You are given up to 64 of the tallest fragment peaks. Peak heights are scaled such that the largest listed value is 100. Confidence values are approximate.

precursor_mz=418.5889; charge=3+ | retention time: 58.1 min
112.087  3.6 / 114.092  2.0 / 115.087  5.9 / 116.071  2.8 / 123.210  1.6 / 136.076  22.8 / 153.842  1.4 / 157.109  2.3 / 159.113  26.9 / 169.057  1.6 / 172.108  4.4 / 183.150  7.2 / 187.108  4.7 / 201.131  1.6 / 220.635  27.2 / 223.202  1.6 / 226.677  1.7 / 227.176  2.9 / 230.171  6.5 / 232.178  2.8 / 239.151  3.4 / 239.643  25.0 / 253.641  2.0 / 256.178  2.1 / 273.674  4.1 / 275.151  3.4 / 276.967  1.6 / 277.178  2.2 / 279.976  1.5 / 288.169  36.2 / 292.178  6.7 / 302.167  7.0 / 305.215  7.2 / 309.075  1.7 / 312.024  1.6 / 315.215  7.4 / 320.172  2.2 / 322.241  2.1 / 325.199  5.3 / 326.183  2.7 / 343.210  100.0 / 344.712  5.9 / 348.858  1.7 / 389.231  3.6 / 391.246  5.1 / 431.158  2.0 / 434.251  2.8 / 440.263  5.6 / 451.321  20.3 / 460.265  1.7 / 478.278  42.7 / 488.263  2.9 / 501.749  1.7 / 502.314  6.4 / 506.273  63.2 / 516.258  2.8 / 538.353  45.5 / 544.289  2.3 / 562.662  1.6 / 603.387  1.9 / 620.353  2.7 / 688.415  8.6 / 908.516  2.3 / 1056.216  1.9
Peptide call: SVRYPISK(tmtpro) (0.99)
PTMs: a TMTpro tag on K8
Formula: C51[13C]7H97N13[15N]2O15
Share of listed intensity explained: 64%
Bonds covered: 6 of 7
Source protein: Aggrecan core protein (Acan, Q61282)
Position in protein: 306-313
Species: Mus musculus
Neutral mass: 1252.745 Da
Order not fixed by the main ion series: S1-V2
Identified fragments:
| m/z | ion |
|---|---|
| 112.087 | imm R-NH3 |
| 136.076 | imm Y |
| 159.113 | a2 |
| 172.108 | b3²⁺ |
| 187.108 | b2 |
| 253.641 | b4²⁺ |
| 256.178 | int. VR |
| 292.178 | int. RY-CO |
| 302.167 | b5²⁺ |
| 305.215 | whole tag |
| 315.215 | a3 |
| 320.172 | int. RY |
| 325.199 | b3-H2O |
| 326.183 | b3-NH3 |
| 343.210 | b3 |
| 451.321 | y1 |
| 478.278 | a4 |
| 488.263 | b4-H2O |
| 506.273 | b4 |
| 538.353 | y2 |

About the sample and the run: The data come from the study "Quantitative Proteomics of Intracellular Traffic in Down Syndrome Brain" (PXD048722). The sample was obtained from Mus musculus. Sample details: strain: Ts65Dn x B6C3F1 offspring; material: cerebral cortex synaptic fraction; extract: Triton-insoluble synaptic fraction. The protein sample was treated with trypsin for digestion. MS/MS acquired on Orbitrap Fusion.